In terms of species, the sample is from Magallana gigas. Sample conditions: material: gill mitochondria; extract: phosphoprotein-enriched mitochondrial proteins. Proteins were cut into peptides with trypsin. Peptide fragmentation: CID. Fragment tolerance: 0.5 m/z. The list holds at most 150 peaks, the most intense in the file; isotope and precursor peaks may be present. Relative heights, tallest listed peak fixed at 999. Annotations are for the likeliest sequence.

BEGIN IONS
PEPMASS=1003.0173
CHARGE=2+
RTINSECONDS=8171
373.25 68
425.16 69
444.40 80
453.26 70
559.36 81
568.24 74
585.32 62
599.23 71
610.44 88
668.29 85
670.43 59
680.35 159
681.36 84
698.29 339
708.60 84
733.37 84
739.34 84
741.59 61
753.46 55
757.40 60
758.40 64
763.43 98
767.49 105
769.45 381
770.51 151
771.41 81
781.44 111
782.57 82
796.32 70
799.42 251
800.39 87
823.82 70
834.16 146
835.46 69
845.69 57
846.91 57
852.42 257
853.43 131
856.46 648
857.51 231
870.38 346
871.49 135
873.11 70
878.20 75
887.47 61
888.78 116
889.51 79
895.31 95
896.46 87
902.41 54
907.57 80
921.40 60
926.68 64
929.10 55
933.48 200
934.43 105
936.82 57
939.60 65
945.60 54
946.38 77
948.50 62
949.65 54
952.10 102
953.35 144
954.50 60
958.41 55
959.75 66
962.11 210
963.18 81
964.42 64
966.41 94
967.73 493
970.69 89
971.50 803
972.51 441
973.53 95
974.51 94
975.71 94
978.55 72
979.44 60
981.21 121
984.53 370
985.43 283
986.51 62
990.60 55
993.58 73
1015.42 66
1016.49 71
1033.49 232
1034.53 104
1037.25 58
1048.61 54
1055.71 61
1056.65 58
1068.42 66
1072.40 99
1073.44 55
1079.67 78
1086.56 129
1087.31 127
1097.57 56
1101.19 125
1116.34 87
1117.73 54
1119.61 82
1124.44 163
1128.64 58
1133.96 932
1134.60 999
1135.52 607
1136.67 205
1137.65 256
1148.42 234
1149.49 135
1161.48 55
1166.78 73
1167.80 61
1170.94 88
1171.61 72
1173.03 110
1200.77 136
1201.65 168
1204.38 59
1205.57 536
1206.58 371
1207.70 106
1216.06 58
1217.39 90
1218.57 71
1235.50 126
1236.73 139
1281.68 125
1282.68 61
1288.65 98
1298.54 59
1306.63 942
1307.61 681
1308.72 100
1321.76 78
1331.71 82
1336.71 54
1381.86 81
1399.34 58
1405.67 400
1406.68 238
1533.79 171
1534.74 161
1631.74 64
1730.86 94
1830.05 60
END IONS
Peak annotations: y6 at 799.42; y7 +A at 870.38; y8 +Y at 1033.49; y9 +D at 1148.42; y10 +S at 1235.50; y11 +A at 1306.63; b5 at 568.24; y5-H2O at 668.29; y6-H2O at 781.44; y7-H2O at 852.42; y8-NH3 at 1016.49; y11-H2O at 1288.65; y13-H2O at 1533.79; y14-NH3 at 1631.74; y15-NH3 at 1730.86; b7-NH3 at 753.46; y6 iso1 at 800.39; y7-H2O iso1 at 853.43; y7 iso1 at 871.49; y8 iso1 at 1034.53; y9 iso1 at 1149.49; y11 iso1 at 1307.61; y13-H2O iso1 at 1534.74
Top candidate: KEVPNMASDYAIQLRNR
ID confidence: 90%
Other possibilities: ELDIQVTAYDSPLDAVVR isolated at M+1 (prob. 5%)
Different peptides fit this precursor.
Mods: none
Calculated mass: 2004.0211 Da
Precursor mass error: -0.5 ppm
Share of listed intensity explained: 21%
Backbone bonds with an ion: 7 of 16
Source protein: HTH psq-type domain-containing protein (A0A8W8LL25)
Position in protein: 93-109
Taxon: Magallana gigas
Order taken from the database: K1-N5, I12-R17